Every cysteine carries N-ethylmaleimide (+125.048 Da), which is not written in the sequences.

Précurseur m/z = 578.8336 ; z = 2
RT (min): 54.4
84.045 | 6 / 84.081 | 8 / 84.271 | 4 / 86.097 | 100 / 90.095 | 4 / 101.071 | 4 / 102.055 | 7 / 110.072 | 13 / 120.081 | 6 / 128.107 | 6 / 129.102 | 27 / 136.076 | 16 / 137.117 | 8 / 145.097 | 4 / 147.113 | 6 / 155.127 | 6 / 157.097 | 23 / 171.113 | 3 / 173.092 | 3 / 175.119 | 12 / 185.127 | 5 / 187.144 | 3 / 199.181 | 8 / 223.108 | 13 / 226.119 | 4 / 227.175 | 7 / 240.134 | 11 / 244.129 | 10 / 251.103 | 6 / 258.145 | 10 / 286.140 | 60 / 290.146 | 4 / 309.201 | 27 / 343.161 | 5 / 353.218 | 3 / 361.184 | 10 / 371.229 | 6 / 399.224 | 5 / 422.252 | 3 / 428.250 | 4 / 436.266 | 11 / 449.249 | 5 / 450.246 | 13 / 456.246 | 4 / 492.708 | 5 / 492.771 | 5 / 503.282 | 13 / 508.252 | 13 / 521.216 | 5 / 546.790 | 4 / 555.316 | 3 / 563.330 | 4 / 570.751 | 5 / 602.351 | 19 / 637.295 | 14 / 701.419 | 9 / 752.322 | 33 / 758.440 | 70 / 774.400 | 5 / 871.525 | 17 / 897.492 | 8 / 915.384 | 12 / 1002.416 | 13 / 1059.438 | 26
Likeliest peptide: GDIIGVVGHPGK(+8.01) 0.99
PTMs: a heavy SILAC label on K12
Formula: C45[13C]6H85N13[15N]2O15
Precursor error: +3.0 ppm
Bond coverage: 7 of 11
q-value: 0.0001
Measured neutral mass: 1155.653 Da
Peak labels: [(86.097, "Imm-L/I"), (758.440, "y8"), (286.140, "b3"), (129.102, "int(GV-28)"), (309.201, "y3"), (157.097, "int(GV)"), (602.351, "y6"), (871.525, "y9"), (110.072, "Imm-H"), (503.282, "y5"), (436.266, "y9^2"), (258.145, "a3"), (701.419, "y7"), (137.117, "y1-18"), (199.181, "int(II-28)"), (227.175, "int(II)"), (371.229, "a4"), (155.127, "y1"), (399.224, "b4"), (492.771, "b11-18^2"), (456.246, "b5"), (428.250, "y4-18"), (171.113, "int(IG)"), (555.316, "b6")]

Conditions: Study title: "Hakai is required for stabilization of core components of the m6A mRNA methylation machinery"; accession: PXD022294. Sample species: Drosophila melanogaster. Recorded for this sample: strain: S2R+; material: cells; silac mix: Hakai knockdown (heavy) vs lacZ control knockdown (light), forward. The proteins were cleaved with trypsin. The measurements used Q Exactive Plus as the mass spectrometer and HCD for fragmentation.